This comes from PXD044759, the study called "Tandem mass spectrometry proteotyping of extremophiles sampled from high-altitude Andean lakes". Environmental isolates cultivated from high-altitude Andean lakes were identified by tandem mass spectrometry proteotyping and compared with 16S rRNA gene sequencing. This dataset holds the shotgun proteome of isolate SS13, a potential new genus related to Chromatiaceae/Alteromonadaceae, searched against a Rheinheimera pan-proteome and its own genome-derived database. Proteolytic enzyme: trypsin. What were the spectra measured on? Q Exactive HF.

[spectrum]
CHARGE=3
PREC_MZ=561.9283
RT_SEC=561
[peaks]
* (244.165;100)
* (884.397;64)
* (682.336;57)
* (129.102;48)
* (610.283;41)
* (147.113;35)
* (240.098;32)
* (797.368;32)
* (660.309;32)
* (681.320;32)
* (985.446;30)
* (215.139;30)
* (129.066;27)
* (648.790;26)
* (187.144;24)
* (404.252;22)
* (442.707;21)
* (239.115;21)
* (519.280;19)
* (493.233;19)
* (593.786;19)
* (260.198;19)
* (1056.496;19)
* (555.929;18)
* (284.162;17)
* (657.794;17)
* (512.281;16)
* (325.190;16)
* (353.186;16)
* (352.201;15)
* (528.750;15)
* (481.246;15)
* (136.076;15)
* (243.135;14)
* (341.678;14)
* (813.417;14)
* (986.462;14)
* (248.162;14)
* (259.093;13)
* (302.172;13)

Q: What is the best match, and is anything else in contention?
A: QQIEEATSDYDKEK
ID confidence: secure, 99%

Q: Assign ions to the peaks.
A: [(147.11, "y1"), (404.25, "y3"), (519.28, "y4"), (682.34, "y5"), (341.68, "y5++"), (797.37, "y6"), (884.40, "y7"), (442.71, "y7++"), (985.45, "y8"), (493.23, "y8++"), (1056.50, "y9"), (528.75, "y9++"), (657.79, "y11++"), (129.10, "y1-H2O"), (648.79, "y11-H2O++"), (239.12, "b2-H2O"), (240.10, "b2-NH3"), (352.20, "b3-H2O"), (353.19, "b3-NH3"), (481.25, "b4-H2O"), (610.28, "b5-H2O"), (681.32, "b6-H2O"), (555.93, "precursor-H2O+++"), (215.14, "internal IE-CO"), (243.14, "internal IE"), (259.09, "internal EE"), (136.08, "imm Y")]

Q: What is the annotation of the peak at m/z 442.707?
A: The peak at m/z 442.707 belongs to y7++, i.e. the last 7 residues (SDYDKEK), charge 2+.

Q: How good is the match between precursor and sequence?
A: The computed m/z is 561.9285; the error is therefore -0.3 ppm.